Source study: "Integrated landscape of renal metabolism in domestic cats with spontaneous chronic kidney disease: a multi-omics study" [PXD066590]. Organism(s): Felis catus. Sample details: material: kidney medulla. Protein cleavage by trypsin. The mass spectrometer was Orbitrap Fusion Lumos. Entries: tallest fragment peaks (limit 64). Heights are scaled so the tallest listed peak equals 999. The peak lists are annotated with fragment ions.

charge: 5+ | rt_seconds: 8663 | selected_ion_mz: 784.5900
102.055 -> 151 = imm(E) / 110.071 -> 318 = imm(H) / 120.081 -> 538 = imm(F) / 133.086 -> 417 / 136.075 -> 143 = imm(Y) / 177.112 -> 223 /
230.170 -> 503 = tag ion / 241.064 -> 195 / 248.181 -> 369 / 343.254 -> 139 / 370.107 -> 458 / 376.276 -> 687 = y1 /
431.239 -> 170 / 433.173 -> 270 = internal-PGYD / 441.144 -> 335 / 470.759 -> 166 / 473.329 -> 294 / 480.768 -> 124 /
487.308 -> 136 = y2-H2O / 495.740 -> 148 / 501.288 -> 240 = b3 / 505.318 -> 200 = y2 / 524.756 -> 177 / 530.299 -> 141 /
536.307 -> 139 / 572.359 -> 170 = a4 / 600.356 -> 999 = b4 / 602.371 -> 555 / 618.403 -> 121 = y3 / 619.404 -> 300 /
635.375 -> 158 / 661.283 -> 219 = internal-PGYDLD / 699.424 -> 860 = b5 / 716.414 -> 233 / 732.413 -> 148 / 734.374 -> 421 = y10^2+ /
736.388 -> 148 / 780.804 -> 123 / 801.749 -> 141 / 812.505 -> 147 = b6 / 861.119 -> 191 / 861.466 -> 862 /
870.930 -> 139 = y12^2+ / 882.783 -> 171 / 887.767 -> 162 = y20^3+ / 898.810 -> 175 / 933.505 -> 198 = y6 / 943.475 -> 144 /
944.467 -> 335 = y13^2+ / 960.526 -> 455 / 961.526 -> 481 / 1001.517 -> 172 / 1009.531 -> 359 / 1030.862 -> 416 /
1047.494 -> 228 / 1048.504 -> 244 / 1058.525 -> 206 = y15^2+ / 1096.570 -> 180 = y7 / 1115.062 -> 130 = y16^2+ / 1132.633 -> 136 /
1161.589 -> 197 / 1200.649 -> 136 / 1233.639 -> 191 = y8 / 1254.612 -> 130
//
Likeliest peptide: [TMT6plex]-SPSVVISDDEPGYDLDLFC[Carbamidomethyl]IPHHYAEDLEK[TMT6plex]
Confidence: very high, 99%
Precursor mass error: +1.6 ppm
Backbone bonds with an ion: 16 of 29
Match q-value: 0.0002
Observed mass: 3917.914 Da
Stretches of unproven order: S1-S3, S7-E10, P11-D14, D16-L17, C19-I20, P21-H22, A25-D27
Apparently also in the isolation window: [TMT6plex]-ILYPDEVAC[Carbamidomethyl]VVPEVC[Carbamidomethyl]K[TMT6plex], charge 3, m/z 783.76; its peaks: y2 536.307, b3 619.404, y3 635.375, y5 861.466, b6 960.526